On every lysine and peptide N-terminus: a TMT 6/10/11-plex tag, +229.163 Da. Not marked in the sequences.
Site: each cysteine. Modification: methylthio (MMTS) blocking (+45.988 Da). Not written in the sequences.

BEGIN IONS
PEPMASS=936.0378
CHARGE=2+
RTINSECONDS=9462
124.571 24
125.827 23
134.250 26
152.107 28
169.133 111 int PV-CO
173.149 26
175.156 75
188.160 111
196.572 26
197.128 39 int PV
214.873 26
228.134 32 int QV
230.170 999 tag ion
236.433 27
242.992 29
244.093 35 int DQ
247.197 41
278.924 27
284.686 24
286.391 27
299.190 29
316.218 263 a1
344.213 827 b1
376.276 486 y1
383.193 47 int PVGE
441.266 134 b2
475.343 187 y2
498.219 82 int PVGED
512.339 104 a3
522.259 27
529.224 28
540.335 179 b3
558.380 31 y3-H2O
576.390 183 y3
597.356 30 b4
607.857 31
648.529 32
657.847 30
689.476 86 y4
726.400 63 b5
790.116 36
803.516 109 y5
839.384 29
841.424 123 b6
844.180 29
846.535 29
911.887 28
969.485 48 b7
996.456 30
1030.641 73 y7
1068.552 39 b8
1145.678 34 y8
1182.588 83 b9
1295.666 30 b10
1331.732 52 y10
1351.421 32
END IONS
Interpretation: NPVGEDQVNLTVK [confident, 99%]
Modifications: only the fixed ones
Chemical formula: C76[13C]8H141N19[15N]2O26
Calculated monoisotopic mass: 1870.0566 Da
Error: +2.4 ppm
Share of listed intensity explained: 83%
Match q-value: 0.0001
Source protein: Myosin-binding protein C, cardiac-type (MYBPC3, A0A5F9D9Z5)
Residues whose order the peaks leave open: none

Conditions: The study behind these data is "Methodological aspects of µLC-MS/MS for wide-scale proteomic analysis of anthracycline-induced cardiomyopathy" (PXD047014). Source species: Oryctolagus cuniculus. Recorded for this sample: strain: New Zealand White; material: left ventricular myocardium; tmt channels: daunorubicin-treated and saline control, 3 animals each. Proteins were cut into peptides with trypsin. Instrument: Q Exactive, HCD.